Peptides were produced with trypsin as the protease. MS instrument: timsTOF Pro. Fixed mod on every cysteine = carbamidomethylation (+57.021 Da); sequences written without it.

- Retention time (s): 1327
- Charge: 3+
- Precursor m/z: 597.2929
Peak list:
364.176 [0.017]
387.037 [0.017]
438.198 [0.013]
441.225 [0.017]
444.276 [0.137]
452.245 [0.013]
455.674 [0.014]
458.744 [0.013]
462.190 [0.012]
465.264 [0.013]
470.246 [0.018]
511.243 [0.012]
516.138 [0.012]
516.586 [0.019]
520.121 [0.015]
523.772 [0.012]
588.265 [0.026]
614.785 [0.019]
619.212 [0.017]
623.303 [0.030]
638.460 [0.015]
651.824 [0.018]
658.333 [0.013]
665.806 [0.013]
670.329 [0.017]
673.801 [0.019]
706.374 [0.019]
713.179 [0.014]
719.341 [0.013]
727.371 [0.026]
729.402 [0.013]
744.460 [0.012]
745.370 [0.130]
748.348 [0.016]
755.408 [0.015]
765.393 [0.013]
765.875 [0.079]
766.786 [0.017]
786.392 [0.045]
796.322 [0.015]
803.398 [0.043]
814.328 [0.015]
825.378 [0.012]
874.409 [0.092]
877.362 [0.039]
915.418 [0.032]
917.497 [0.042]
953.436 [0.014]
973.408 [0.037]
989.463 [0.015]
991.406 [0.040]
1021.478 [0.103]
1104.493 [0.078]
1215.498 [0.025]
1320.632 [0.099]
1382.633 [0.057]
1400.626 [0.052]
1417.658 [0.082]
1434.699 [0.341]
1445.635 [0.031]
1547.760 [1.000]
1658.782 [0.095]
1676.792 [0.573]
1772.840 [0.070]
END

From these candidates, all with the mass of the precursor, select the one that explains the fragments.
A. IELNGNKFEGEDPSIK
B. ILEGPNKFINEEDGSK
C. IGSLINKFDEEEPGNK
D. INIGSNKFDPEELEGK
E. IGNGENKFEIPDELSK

Answer: A
Matched b and y ions by option: 9 for A, 2 for B, 2 for C, 1 for D and 2 for E.

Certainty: very strong, 99%
What each peak is: 1547.76 is y14, 1676.79 is y15, 444.28 is y4, 745.37 is y7, 1021.48 is y9, 1320.63 is y12, 1658.78 is y15-18, 874.41 is y8, 1417.66 is y13-17, 765.88 is y14-17(2+), 623.30 is b6-18, 673.80 is b12(2+), 651.82 is y12-18(2+), 670.33 is y6-18, 458.74 is b8(2+), 452.25 is b4-18, 511.24 is y9(2+)